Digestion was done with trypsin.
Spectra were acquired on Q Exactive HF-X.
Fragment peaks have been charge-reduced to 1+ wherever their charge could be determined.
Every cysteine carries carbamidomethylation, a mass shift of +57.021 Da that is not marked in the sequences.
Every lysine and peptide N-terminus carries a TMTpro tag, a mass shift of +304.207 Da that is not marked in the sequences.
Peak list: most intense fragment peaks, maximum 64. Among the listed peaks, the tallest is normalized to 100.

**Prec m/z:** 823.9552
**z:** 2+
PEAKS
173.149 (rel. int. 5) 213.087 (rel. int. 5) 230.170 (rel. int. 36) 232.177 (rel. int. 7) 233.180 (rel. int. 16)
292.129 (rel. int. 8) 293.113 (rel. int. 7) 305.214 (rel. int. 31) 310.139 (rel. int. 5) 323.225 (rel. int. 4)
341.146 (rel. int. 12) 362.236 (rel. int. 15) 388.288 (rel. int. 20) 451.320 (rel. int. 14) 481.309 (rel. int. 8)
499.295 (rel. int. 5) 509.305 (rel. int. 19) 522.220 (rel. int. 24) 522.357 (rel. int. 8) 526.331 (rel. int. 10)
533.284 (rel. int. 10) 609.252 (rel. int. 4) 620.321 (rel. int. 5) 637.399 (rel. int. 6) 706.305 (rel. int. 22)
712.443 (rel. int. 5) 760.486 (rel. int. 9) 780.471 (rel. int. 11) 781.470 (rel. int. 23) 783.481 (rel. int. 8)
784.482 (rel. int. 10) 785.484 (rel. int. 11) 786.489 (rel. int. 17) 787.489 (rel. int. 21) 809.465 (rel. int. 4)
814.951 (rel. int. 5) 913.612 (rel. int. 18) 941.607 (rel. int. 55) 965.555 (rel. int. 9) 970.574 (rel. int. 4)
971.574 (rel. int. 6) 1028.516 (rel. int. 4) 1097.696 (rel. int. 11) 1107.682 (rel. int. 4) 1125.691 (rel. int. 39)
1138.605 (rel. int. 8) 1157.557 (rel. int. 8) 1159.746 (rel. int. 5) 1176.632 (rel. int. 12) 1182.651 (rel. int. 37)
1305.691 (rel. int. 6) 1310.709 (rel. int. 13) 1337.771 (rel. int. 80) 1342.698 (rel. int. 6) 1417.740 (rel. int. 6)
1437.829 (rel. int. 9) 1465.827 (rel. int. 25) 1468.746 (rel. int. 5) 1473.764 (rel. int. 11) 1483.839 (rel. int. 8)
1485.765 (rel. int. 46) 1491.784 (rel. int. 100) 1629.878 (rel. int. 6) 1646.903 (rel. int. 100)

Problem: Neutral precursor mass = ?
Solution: The calculation (m/z − 1.00728) × 2 returns 1645.896 Da.

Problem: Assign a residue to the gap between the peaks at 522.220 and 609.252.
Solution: Gap: 87.032 | Match: serine (S) | Residue mass: 87.032

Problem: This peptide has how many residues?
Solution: 9 amino acid residues.

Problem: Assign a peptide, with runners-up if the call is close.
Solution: GFKPSPDQY
P(correct): 99%
Lower-ranked matches: none

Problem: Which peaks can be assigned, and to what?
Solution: 1646.903 parent; 1337.771 b7; 941.607 b3; 1125.691 b5; 305.214 cleaved tag; 1465.827 b8; 522.220 y4; 706.305 y6; 509.305 b2; 913.612 a3; 362.236 b1; 341.146 PDQ internal; 1097.696 a5; 1437.829 a8; 1138.605 y7; 292.129 y2-H2O; 481.309 a2; 293.113 y2-NH3; 310.139 y2; 814.951 parent-H2O^2; 1107.682 b5-H2O; 609.252 y5

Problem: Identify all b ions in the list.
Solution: b1, b2, b3, b5, b7 and b8.